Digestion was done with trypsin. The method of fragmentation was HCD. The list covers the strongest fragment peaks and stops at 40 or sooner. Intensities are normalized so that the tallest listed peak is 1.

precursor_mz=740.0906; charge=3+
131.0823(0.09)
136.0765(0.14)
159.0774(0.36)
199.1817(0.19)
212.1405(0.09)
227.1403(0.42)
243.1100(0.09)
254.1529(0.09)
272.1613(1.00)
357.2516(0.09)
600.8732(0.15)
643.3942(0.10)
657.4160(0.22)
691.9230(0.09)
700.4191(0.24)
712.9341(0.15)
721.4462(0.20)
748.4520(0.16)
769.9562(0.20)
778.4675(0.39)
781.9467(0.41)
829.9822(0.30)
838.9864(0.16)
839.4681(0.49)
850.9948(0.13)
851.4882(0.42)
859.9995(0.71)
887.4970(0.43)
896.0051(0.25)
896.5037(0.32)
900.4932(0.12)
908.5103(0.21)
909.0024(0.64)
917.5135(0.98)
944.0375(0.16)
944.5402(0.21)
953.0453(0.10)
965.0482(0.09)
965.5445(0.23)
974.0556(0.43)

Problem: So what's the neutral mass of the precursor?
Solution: Subtract 1.00728 from the m/z and multiply the result by 3: 2217.250 Da.

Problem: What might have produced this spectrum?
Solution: TGLIDYNQLALTARLFRPR (confidence 0.99)

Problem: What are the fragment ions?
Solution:
600.8732: y10(2+)
657.4160: y11(2+)
721.4462: y12(2+)
778.4675: y13(2+)
859.9995: y14(2+)
917.5135: y15(2+)
159.0774: b2
272.1613: b3
896.0051: b16(2+)
974.0556: b17(2+)
712.9341: y12-NH3(2+)
769.9562: y13-NH3(2+)
850.9948: y14-H2O(2+)
851.4882: y14-NH3(2+)
908.5103: y15-H2O(2+)
909.0024: y15-NH3(2+)
254.1529: b3-H2O
965.0482: b17-H2O(2+)
965.5445: b17-NH3(2+)
131.0823: a2
243.1100: internal NQ
136.0765: immonium Y
896.5037: b16(2+) 13C

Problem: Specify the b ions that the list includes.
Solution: b2, b3, b16 and b17.

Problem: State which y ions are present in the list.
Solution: y10, y11, y12, y13, y14 and y15.

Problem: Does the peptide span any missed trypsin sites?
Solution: 1: after R14.

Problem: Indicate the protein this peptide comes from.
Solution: Serine hydroxymethyltransferase, mitochondrial (SHMT2, P34897), residues 201 to 219.